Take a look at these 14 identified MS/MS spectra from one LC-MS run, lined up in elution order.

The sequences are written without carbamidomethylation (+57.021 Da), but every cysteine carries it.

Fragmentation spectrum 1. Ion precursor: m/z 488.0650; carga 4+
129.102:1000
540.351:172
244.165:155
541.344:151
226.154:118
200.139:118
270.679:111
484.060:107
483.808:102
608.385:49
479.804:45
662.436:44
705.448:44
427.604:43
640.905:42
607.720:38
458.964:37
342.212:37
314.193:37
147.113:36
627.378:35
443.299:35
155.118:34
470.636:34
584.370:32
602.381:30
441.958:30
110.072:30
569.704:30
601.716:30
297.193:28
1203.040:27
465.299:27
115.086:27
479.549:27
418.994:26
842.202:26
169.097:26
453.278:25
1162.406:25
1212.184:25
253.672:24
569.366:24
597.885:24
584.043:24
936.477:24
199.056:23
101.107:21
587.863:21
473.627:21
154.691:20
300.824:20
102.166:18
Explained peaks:
147.113 → y1 +K
244.165 → y2 +P
443.299 → y4 +AK
540.351 → y5 +P
270.679 → y5^2
627.378 → y6 +S
314.193 → y6^2
640.905 → y12^2
427.604 → y12^3
584.043 → y17^3
607.720 → y18^3 +A
200.139 → b2 +KA
541.344 → b6
597.885 → b12^2
705.448 → b14^2 +KS
470.636 → b14^3
569.366 → b17^3 +PAK
601.716 → b18^3 +P
129.102 → y1-H2O
226.154 → y2-H2O
453.278 → b5-NH3
101.107 → a1
483.808 → parent-NH3^4
297.193 → AKP internal
342.212 → AKAA internal
484.060 → parent-NH3^4+i
569.704 → b17^3+i
Ranked matches:
  KAKAAAKPKKATKSPAKPK, probability 0.99
Modified residues: none; Calculated monoisotopic mass: 1948.2309 Da; Share of listed intensity explained: 78%; Source protein: Histone H1.5 (H1-5, P16401); Protein positions: 176-194; Taxon: Homo sapiens; Residues the ladder does not order: K3-A6, P8-T12, A16-K17

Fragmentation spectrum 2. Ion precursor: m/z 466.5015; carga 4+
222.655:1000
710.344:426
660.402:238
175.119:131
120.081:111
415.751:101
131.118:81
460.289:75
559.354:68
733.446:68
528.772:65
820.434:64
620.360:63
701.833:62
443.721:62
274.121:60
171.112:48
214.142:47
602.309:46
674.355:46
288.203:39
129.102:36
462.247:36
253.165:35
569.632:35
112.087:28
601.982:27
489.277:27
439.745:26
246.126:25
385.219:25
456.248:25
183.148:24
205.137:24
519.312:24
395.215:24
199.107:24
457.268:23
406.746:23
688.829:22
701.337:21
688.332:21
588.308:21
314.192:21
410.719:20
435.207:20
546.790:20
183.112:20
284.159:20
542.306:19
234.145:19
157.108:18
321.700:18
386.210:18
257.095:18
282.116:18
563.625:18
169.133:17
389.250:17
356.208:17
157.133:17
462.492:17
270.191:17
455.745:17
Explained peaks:
175.119 → y1 +R
222.655 → y3^2 +LR
439.745 → y7^2
489.277 → y8^2 +V
546.790 → y9^2 +D
569.632 → y14^3
385.219 → b3 +RVE
386.210 → b6^2 +TER
443.721 → b7^2 +D
528.772 → b9^2 +VA
602.309 → b10^2 +F
710.344 → b12^2 +TD
563.625 → b14^3 +LR
157.108 → y1-H2O
314.192 → y2-NH3
214.142 → y3-NH3^2
542.306 → y4-NH3
120.081 → b2-NH3^2
435.207 → b7-NH3^2
701.337 → b12-H2O^2
701.833 → b12-NH3^2
462.247 → parent-NH3^4
171.112 → VA internal
270.191 → LR internal
112.087 → R-NH3 immonium
Ranked matches:
  RVETERDVAFTDLRR, probability 0.99
Modified residues: none; Calculated monoisotopic mass: 1861.9759 Da; Share of listed intensity explained: 61%; Source protein: Testis-specific gene 10 protein (TSGA10, Q9BZW7); Protein positions: 100-114; Taxon: Homo sapiens; Residues the ladder does not order: V2-E3, T4-R6, T11-D12, L13-R14

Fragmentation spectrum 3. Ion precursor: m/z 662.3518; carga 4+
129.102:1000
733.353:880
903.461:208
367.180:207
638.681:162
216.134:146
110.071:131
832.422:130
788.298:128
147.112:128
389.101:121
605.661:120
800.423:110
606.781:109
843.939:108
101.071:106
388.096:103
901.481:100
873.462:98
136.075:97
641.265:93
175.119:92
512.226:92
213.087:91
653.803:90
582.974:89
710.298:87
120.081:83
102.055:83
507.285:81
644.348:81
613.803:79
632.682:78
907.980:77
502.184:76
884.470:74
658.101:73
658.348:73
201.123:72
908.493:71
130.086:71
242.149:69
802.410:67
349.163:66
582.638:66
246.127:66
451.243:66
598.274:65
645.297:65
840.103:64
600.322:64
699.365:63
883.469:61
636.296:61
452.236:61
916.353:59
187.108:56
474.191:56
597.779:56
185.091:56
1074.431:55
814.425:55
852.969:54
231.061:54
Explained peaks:
147.112 → y1 +K
636.296 → y5
733.353 → y6 +P
367.180 → y6^2
832.422 → y7 +V
873.462 → y16^2
582.638 → y16^3
802.410 → y21^3
840.103 → y22^3 +L
644.348 → b5
901.481 → b7 +KE
451.243 → b7^2
800.423 → b14^2
843.939 → b15^2 +S
907.980 → b16^2 +K
605.661 → b16^3
638.681 → b17^3 +V
129.102 → y1-H2O
130.086 → y1-NH3
883.469 → b7-H2O
658.101 → parent-NH3^4
101.071 → Q immonium
102.055 → E immonium
582.974 → y16^3+i
658.348 → parent-NH3^4+i
Ranked matches:
  KLECLKEPGKTSVESKVPTQMEK, probability 0.90
Modified residues: only the fixed ones; Calculated monoisotopic mass: 2645.3768 Da; Share of listed intensity explained: 56%; Source protein: Calcium-binding tyrosine phosphorylation-regulated protein (CABYR, O75952); Protein positions: 79-101; Taxon: Homo sapiens; Residues the ladder does not order: E3-L5, K6-E7, P8-E14, T19-E22

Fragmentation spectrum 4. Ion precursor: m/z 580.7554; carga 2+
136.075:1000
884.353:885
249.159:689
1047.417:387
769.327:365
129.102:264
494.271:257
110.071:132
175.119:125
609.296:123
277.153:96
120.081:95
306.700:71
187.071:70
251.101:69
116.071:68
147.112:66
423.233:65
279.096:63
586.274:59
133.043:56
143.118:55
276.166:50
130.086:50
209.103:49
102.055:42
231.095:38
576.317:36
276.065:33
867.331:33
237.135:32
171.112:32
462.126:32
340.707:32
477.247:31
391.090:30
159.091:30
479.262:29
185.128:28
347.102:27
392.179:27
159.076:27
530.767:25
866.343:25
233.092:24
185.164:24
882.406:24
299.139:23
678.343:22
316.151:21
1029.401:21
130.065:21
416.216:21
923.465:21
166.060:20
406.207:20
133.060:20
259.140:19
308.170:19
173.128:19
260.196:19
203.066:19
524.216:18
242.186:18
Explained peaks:
175.119 → y1 +R
276.166 → y2 +T
423.233 → y3 +F
494.271 → y4 +A
609.296 → y5 +D
769.327 → y6 +C
884.353 → y7 +D
1047.417 → y8 +Y
524.216 → y8^2
277.153 → b2 +IY
392.179 → b3 +D
406.207 → y3-NH3
477.247 → y4-NH3
866.343 → y7-H2O
1029.401 → y8-H2O
259.140 → b2-H2O
867.331 → b7-H2O
249.159 → a2
159.076 → DA-CO internal
187.071 → DA internal
251.101 → YD-CO internal
276.065 → DC internal
279.096 → YD internal
347.102 → CDA internal
391.090 → DCD internal
462.126 → DCDA internal
120.081 → F immonium
133.043 → C(cam) immonium
136.075 → Y immonium
Ranked matches:
  IYDCDAFTR, probability 0.99
Modified residues: only the fixed ones; Calculated monoisotopic mass: 1159.4968 Da; Share of listed intensity explained: 76%; Source protein: EF-hand domain-containing family member C2 (EFHC2, Q5JST6); Protein positions: 167-175; Taxon: Homo sapiens; Residues the ladder does not order: none

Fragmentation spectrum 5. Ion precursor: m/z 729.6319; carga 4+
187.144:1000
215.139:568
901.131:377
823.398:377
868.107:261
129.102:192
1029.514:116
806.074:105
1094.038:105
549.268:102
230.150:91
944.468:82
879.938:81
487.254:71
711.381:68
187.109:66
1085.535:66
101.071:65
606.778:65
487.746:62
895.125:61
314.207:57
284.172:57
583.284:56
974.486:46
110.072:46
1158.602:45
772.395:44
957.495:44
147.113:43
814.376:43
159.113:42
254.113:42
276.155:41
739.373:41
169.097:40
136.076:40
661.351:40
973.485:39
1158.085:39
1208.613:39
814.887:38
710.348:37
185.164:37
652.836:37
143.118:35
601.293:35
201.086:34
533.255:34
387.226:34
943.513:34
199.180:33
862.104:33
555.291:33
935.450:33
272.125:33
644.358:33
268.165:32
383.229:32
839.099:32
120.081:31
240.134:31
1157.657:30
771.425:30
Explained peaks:
147.113 → y1 +K
276.155 → y2 +E
533.255 → y4 +QE
661.351 → y5 +K
652.836 → y10^2
710.348 → y11^2 +D
823.398 → y13^2 +PE
549.268 → y13^3
879.938 → y14^2 +L
944.468 → y15^2 +E
1029.514 → y17^2 +GL
1094.038 → y18^2 +E
1158.085 → y19^2 +K
772.395 → y19^3
1208.613 → y20^2 +T
806.074 → y20^3
839.099 → y21^3 +V
868.107 → y22^3 +S
901.131 → y23^3 +V
215.139 → b2 +TL
314.207 → b3 +V
129.102 → y1-H2O
1158.602 → y9-NH3
814.887 → y13-NH3^2
935.450 → y15-H2O^2
383.229 → b4-H2O
187.144 → a2
159.113 → VS-CO internal
169.097 → VS-H2O internal
187.109 → VS internal
230.150 → TK internal
387.226 → VSVT internal
101.071 → Q immonium
Ranked matches:
  TLVSVTKEGLELPEDEEEKKKQEEK, probability 0.99
Modified residues: none; Calculated monoisotopic mass: 2914.5023 Da; Share of listed intensity explained: 76%; Source protein: Heat shock protein HSP 90-alpha (HSP90AA1, P07900); Protein positions: 540-564; Taxon: Homo sapiens; Residues the ladder does not order: T1-L2, G9-L10, P13-E14, E16-K20, Q22-E23

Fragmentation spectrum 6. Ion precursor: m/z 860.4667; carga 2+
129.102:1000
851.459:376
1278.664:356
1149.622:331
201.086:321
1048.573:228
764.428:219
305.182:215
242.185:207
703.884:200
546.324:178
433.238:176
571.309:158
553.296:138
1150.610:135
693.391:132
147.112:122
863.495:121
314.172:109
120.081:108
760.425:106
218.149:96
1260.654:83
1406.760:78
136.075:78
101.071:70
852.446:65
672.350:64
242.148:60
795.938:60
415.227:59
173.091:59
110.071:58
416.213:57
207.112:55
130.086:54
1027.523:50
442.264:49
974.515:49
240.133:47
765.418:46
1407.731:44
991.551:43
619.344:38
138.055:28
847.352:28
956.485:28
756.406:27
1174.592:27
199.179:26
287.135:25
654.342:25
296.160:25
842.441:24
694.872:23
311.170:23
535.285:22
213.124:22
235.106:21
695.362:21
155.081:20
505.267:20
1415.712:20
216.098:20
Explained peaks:
147.112 → y1 +K
218.149 → y2 +A
305.182 → y3 +S
433.238 → y4 +Q
546.324 → y5 +L
693.391 → y6 +F
764.428 → y7 +A
863.495 → y8 +V
991.551 → y9 +Q
1048.573 → y10 +G
1149.622 → y11 +T
1278.664 → y12 +E
1406.760 → y13 +K
703.884 → y13^2
760.425 → y14^2 +L
795.938 → y15^2 +A
201.086 → b2 +EA
314.172 → b3 +L
442.264 → b4 +K
571.309 → b5 +E
672.350 → b6 +T
1174.592 → b11
129.102 → y1-H2O
130.086 → y1-NH3
415.227 → y4-H2O
416.213 → y4-NH3
974.515 → y9-NH3
1260.654 → y12-H2O
694.872 → y13-H2O^2
695.362 → y13-NH3^2
296.160 → b3-H2O
553.296 → b5-H2O
654.342 → b6-H2O
505.267 → b10-H2O^2
173.091 → a2
851.459 → parent-H2O^2
216.098 → QS internal
242.148 → LQ internal
242.185 → LK internal
287.135 → TGQ internal
101.071 → Q immonium
120.081 → F immonium
Ranked matches:
  EALKETGQVAFLQSAK, probability 0.99
Modified residues: none; Calculated monoisotopic mass: 1718.9203 Da; Share of listed intensity explained: 87%; Source protein: Tripartite motif-containing protein 42 (TRIM42, Q8IWZ5); Protein positions: 432-447; Taxon: Homo sapiens; Residues the ladder does not order: none

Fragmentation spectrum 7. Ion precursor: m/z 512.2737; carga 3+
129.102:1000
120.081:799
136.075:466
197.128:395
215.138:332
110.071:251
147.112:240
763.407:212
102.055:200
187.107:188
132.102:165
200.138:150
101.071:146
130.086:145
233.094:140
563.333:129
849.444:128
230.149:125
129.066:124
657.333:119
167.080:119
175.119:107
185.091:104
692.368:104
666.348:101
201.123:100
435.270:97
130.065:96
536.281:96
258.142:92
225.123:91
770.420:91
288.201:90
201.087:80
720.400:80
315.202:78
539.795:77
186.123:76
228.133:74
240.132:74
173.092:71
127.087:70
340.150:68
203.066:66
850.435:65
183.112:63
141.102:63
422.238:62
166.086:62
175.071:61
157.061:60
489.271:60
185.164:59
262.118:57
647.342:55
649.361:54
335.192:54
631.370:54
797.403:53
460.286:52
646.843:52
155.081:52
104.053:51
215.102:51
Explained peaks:
147.112 → y1 +K
422.238 → y3 +FQ
536.281 → y4 +N
649.361 → y5 +L
720.400 → y6 +A
849.444 → y7 +E
489.271 → y8^2 +K
539.795 → y9^2 +T
646.843 → y11^2 +DV
129.102 → y1-H2O
130.086 → y1-NH3
258.142 → y2-NH3
225.123 → b2-H2O
340.150 → b3-H2O
797.403 → b7-H2O
102.055 → a1
215.138 → a2
101.071 → Q immonium
120.081 → F immonium
647.342 → y11^2+i
Ranked matches:
  EIDVTKEALNFQK, probability 0.99
Modified residues: none; Calculated monoisotopic mass: 1533.8039 Da; Share of listed intensity explained: 44%; Source protein: Kinesin-like protein KIF9 (KIF9, Q9HAQ2); Protein positions: 623-635; Taxon: Homo sapiens; Residues the ladder does not order: E1-I2, D3-V4, F11-Q12

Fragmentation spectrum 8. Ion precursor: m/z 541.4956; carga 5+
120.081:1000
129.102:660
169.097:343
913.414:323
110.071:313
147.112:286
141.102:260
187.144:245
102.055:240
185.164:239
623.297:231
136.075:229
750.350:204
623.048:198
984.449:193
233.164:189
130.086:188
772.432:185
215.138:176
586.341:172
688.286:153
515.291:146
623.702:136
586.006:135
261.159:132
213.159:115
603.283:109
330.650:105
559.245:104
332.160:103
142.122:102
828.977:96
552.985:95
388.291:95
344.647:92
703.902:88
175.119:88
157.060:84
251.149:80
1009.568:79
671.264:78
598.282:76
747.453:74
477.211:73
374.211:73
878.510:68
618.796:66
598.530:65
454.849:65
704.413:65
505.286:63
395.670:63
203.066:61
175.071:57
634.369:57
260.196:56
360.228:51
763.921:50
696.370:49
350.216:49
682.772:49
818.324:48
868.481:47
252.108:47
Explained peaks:
147.112 → y1 +K
388.291 → y3 +LK
1009.568 → y8
505.286 → y8^2
703.902 → y12^2
772.432 → y13^2 +H
515.291 → y13^3
828.977 → y14^2 +I
552.985 → y14^3
878.510 → y15^2 +V
586.006 → y15^3
623.702 → y16^3 +I
203.066 → b2 +SD
559.245 → b5 +KNN
688.286 → b6 +E
344.647 → b6^2
129.102 → y1-H2O
130.086 → y1-NH3
763.921 → y13-NH3^2
671.264 → b6-NH3
818.324 → b7-NH3
175.071 → a2
185.164 → IV-CO internal
187.144 → IT-CO internal
213.159 → IV internal
215.138 → IT internal
233.164 → FI-CO internal
251.149 → IH internal
252.108 → HN internal
261.159 → FI internal
350.216 → VIH internal
360.228 → FIV internal
102.055 → E immonium
110.071 → H immonium
120.081 → F immonium
136.075 → Y immonium
586.341 → y15^3+i
Ranked matches:
  SDKNNEFIVIHNGIITNYKDLKK, probability 0.99
Modified residues: none; Calculated monoisotopic mass: 2702.4392 Da; Share of listed intensity explained: 66%; Source protein: Glutamine--fructose-6-phosphate aminotransferase [isomerizing] 1 (GFPT1, Q06210); Protein positions: 112-134; Taxon: Homo sapiens; Residues the ladder does not order: S1-D2, K3-N5, N12-I15, T16-D20, L21-K22

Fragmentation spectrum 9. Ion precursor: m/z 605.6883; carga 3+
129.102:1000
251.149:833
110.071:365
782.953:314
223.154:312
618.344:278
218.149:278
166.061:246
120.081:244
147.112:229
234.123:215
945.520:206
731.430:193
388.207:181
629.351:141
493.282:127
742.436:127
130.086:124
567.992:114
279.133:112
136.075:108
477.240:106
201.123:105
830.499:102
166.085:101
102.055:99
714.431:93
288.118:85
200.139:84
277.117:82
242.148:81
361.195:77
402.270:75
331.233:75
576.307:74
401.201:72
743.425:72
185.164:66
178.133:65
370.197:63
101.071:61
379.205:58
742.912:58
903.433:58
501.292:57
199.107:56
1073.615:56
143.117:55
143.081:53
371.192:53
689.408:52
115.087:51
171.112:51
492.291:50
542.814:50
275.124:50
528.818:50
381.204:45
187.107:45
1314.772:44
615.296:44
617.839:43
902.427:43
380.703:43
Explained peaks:
147.112 → y1 +K
218.149 → y2 +A
331.233 → y3 +I
402.270 → y4 +A
618.344 → y6 +SE
731.430 → y7 +I
830.499 → y8 +V
945.520 → y9 +D
1073.615 → y10 +K
714.431 → y13^2 +IQL
782.953 → y14^2 +H
567.992 → y15^3 +H
251.149 → b2 +LH
388.207 → b3 +H
501.292 → b4 +I
629.351 → b5 +Q
742.436 → b6 +L
493.282 → b8^2 +KD
542.814 → b9^2 +V
742.912 → b13^2
129.102 → y1-H2O
130.086 → y1-NH3
200.139 → y2-H2O
201.123 → y2-NH3
370.197 → b3-H2O
223.154 → a2
242.148 → IQ internal
275.124 → HH internal
288.118 → SEA internal
379.205 → HIQ internal
401.201 → ISEA internal
492.291 → HIQL internal
101.071 → Q immonium
102.055 → E immonium
110.071 → H immonium
Ranked matches:
  LHHIQLKDVISEAIAK, probability 0.99
Modified residues: none; Calculated monoisotopic mass: 1814.0414 Da; Share of listed intensity explained: 72%; Source protein: Adenylate kinase 7 (AK7, Q96M32); Protein positions: 393-408; Taxon: Homo sapiens; Residues the ladder does not order: S11-E12

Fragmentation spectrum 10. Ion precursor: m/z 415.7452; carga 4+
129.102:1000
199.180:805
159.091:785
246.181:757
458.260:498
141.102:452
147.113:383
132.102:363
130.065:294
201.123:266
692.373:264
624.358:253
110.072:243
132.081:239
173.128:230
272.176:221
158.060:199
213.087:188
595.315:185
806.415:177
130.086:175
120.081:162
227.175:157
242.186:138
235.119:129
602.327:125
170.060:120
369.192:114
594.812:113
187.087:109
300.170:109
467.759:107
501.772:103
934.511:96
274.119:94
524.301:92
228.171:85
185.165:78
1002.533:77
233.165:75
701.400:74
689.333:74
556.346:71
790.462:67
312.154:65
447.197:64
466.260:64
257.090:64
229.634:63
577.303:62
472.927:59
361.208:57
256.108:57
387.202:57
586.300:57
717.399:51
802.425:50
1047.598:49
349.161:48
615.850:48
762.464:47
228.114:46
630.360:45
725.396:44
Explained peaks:
147.113 → y1 +K
246.181 → y2 +V
361.208 → y3 +D
458.260 → y4 +P
229.634 → y4^2
595.315 → y5 +H
692.373 → y6 +P
806.415 → y7 +N
934.511 → y8 +K
467.759 → y8^2
1047.598 → y9 +L
524.301 → y9^2
624.358 → y11^2 +SL
717.399 → y12^2 +W
227.175 → b2 +LL
129.102 → y1-H2O
130.086 → y1-NH3
228.171 → y2-H2O
577.303 → y5-H2O
615.850 → y11-NH3^2
199.180 → a2
173.128 → SL-CO internal
201.123 → SL internal
213.087 → PD internal
235.119 → PH internal
242.186 → LK internal
256.108 → WS-H2O internal
272.176 → LW-CO internal
274.119 → WS internal
300.170 → LW internal
312.154 → PDV internal
349.161 → NPH internal
369.192 → LWS-H2O internal
387.202 → LWS internal
447.197 → PHPD internal
110.072 → H immonium
159.091 → W immonium
Ranked matches:
  LLWSLLKNPHPDVK, probability 0.99
Modified residues: none; Calculated monoisotopic mass: 1658.9508 Da; Share of listed intensity explained: 71%; Source protein: Outer dynein arm-docking complex subunit 2 (ODAD2, Q5T2S8); Protein positions: 842-855; Taxon: Homo sapiens; Residues the ladder does not order: S4-L5

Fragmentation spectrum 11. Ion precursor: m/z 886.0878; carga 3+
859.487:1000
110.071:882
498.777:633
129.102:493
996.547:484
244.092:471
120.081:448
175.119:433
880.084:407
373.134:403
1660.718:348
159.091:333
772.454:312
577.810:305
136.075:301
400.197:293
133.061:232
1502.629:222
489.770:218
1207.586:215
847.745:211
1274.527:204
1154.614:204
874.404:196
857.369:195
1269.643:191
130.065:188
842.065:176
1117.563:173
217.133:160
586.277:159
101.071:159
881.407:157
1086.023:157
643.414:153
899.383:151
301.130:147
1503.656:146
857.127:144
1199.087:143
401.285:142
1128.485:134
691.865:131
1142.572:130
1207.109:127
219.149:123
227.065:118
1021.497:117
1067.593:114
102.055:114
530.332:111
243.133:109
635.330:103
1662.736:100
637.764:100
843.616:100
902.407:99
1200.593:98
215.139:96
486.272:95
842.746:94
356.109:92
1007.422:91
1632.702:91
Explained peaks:
175.119 → y1 +R
401.285 → y3 +LL
530.332 → y4 +E
643.414 → y5 +I
772.454 → y6 +E
859.487 → y7 +S
996.547 → y8 +H
498.777 → y8^2
1067.593 → y9 +A
1154.614 → y10 +S
577.810 → y10^2
1269.643 → y11 +D
635.330 → y11^2
691.865 → y12^2 +L
1021.497 → y17^2
1086.023 → y18^2 +E
1142.572 → y19^2 +I
847.745 → y21^3 +QE
244.092 → b2 +DQ
373.134 → b3 +E
902.407 → b7
1274.527 → b10 +ENE
637.764 → b10^2
1502.629 → b12 +LD
1660.718 → b14 +SA
899.383 → b15^2 +H
1007.422 → b17^2 +SE
1128.485 → b19^2 +IE
489.770 → y8-H2O^2
227.065 → b2-NH3
356.109 → b3-NH3
874.404 → a7
880.084 → parent-H2O^3
215.139 → EI-CO internal
243.133 → EI internal
101.071 → Q immonium
102.055 → E immonium
110.071 → H immonium
Ranked matches:
  DQEIEMRENELDSAHSEIELLR, probability 0.99
Modified residues: none; Calculated monoisotopic mass: 2655.2446 Da; Share of listed intensity explained: 66%; Source protein: Testis-specific gene 10 protein (TSGA10, Q9BZW7); Protein positions: 533-554; Taxon: Homo sapiens; Residues the ladder does not order: M6-R7, E8-E10

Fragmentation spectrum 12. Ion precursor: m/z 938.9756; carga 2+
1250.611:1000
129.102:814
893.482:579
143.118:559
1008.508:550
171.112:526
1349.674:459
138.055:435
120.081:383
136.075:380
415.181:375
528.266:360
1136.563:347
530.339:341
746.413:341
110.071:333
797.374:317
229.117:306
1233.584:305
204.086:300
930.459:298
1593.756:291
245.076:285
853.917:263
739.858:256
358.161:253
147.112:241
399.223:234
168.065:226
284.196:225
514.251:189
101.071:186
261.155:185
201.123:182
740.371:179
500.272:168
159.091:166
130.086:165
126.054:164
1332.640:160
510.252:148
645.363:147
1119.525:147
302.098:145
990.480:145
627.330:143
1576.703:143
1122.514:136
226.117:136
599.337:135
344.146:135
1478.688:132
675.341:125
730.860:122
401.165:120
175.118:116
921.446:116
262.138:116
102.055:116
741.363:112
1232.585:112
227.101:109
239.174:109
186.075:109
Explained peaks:
147.112 → y1 +K
261.155 → y2 +N
530.339 → y4 +RI
645.363 → y5 +N(+0.98)
746.413 → y6 +T
893.482 → y7 +F
1008.508 → y8 +D
1136.563 → y9 +Q
1250.611 → y10 +N
1349.674 → y11 +V
675.341 → y11^2
739.858 → y12^2 +E
1593.756 → y13 +D
797.374 → y13^2
853.917 → y14^2 +I
171.112 → b2 +GL
284.196 → b3 +I
399.223 → b4 +D
528.266 → b5 +E
627.330 → b6 +V
1232.585 → b11
129.102 → y1-H2O
130.086 → y1-NH3
1233.584 → y10-NH3
1332.640 → y11-NH3
730.860 → y12-H2O^2
1576.703 → y13-NH3
510.252 → b5-H2O
143.118 → a2
500.272 → a5
599.337 → a6
930.459 → parent-NH3^2
201.123 → ID-CO internal
229.117 → ID internal
245.076 → DE internal
344.146 → DEV internal
358.161 → IDE internal
101.071 → Q immonium
102.055 → E immonium
120.081 → F immonium
Ranked matches:
  GLIDEVNQDFTN(+0.98)RINK, probability 0.95
  GLIDEVNQDFTNRIN(+0.98)K, probability 0.05
Localization is not certain.
Modified residues: deamidation on N12; Calculated monoisotopic mass: 1875.9327 Da; Share of listed intensity explained: 73%; Source protein: Fibrinogen alpha chain (FGA, P02671); Protein positions: 72-87; Taxon: Homo sapiens; Residues the ladder does not order: G1-L2, R13-I14

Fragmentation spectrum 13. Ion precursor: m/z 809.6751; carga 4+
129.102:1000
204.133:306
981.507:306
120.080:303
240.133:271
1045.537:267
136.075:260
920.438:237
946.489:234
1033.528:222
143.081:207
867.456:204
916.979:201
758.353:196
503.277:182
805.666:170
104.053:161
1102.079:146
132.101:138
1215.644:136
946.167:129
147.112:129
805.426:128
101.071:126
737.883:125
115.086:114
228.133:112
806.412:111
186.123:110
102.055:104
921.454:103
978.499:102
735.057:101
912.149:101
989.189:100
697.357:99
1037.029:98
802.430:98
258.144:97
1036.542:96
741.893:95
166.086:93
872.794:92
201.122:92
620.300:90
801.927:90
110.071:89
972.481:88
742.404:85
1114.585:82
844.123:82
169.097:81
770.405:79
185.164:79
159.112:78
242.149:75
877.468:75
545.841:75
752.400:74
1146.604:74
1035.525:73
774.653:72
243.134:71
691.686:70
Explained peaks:
147.112 → y1 +K
204.133 → y2 +G
503.277 → y5 +EAV
737.883 → y13^2
801.927 → y14^2 +K
867.456 → y15^2 +M
916.979 → y16^2 +V
981.507 → y17^2 +E
1045.537 → y18^2 +Q
697.357 → y18^3
1102.079 → y19^2 +L
735.057 → y19^3
1215.644 → y22^2 +GGL
872.794 → y24^3 +SV
946.167 → y26^3 +GY
741.893 → y27^4 +K
143.081 → b2 +AA
620.300 → b6
806.412 → b8 +SV
920.438 → b10 +GG
1033.528 → b11 +L
1146.604 → b12 +L
978.499 → b27^3
129.102 → y1-H2O
186.123 → y2-H2O
1036.542 → y18-H2O^2
1037.029 → y18-NH3^2
946.489 → b18-NH3^2
115.086 → a2
805.426 → parent-NH3^4
228.133 → GGL internal
240.133 → EK-H2O internal
242.149 → LQ internal
258.144 → EK internal
101.071 → Q immonium
102.055 → E immonium
104.053 → M immonium
120.080 → F immonium
136.075 → Y immonium
802.430 → y14^2+i
Ranked matches:
  AAEKGYSVGGLLQEVMKFAKERQPDEAVGK, probability 0.99
Modified residues: none; Calculated monoisotopic mass: 3234.6707 Da; Share of listed intensity explained: 76%; Source protein: A-kinase anchor protein 4 (AKAP4, Q5JQC9); Protein positions: 811-840; Taxon: Homo sapiens; Residues the ladder does not order: G5-Y6, S7-V8, F18-D25, E26-A27

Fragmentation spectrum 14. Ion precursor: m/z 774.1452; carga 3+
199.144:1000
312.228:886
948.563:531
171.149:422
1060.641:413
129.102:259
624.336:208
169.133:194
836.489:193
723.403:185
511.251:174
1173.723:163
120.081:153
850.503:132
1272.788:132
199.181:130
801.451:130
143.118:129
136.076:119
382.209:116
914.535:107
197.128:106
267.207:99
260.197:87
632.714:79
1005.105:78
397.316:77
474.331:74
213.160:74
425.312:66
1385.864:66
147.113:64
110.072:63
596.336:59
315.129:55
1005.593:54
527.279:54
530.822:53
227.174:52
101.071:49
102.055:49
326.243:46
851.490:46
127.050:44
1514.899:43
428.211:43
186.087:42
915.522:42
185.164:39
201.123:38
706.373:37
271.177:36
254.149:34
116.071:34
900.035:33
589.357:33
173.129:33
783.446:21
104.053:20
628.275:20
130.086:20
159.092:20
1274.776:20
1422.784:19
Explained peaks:
147.113 → y1 +K
260.197 → y2 +L
474.331 → y4 +TI
589.357 → y5 +D
1060.641 → y9
530.822 → y9^2
1173.723 → y10 +I
1272.788 → y11 +V
1385.864 → y12 +I
850.503 → y15^2 +GQE
900.035 → y16^2 +V
948.563 → y17^2 +P
1005.105 → y18^2 +I
199.144 → b2 +VV
312.228 → b3 +L
425.312 → b4 +I
129.102 → y1-H2O
130.086 → y1-NH3
171.149 → a2
397.316 → a4
169.133 → PV-CO internal
185.164 → VL-CO internal
186.087 → GQ internal
197.128 → PV internal
199.181 → LI-CO internal
213.160 → VL internal
227.174 → LI internal
254.149 → PVG internal
315.129 → GQE internal
326.243 → VLI internal
382.209 → PVGQ internal
428.211 → GQEI internal
511.251 → PVGQE internal
624.336 → PVGQEI internal
101.071 → Q immonium
102.055 → E immonium
120.081 → F immonium
Ranked matches:
  VVLIPVGQEIVIPFKVDTILK, probability 0.99
Modified residues: none; Calculated monoisotopic mass: 2319.4181 Da; Share of listed intensity explained: 78%; Source protein: IQ motif and ubiquitin-like domain-containing protein (IQUB, Q8NA54); Protein positions: 135-155; Taxon: Homo sapiens; Residues the ladder does not order: G7-E9, P13-V16, T18-I19

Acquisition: The biological source of the sample is Homo sapiens. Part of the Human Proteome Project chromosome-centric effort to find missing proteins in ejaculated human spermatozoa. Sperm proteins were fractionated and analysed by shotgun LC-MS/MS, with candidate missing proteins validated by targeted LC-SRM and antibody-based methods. Digested with trypsin. Fragmentation by HCD.